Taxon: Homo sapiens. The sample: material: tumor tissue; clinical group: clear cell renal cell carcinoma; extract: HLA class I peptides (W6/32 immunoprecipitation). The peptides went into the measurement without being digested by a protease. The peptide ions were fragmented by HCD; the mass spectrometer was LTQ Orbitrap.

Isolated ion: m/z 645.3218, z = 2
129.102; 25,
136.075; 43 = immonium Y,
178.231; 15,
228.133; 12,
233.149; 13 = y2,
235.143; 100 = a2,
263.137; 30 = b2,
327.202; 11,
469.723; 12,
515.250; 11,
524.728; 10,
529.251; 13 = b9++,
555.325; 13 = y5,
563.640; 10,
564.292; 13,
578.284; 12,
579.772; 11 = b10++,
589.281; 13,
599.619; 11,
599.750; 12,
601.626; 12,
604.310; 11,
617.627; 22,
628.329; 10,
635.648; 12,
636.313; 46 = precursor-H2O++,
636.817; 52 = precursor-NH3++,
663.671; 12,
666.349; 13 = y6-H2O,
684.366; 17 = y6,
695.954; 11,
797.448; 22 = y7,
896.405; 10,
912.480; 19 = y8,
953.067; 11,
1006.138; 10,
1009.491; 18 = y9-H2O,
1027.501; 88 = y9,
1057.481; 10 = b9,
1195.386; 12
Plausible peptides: {"YVDDIEKGHTL": "confident, 99%"}
Mods: none | Formula: C57H88N14O20 | Theoretical neutral mass: 1288.6299 Da | Precursor error: -0.7 ppm | Intensity explained: 63% | Bonds covered: 7 of 10 | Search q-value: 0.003 | Neutral mass: 1288.629 Da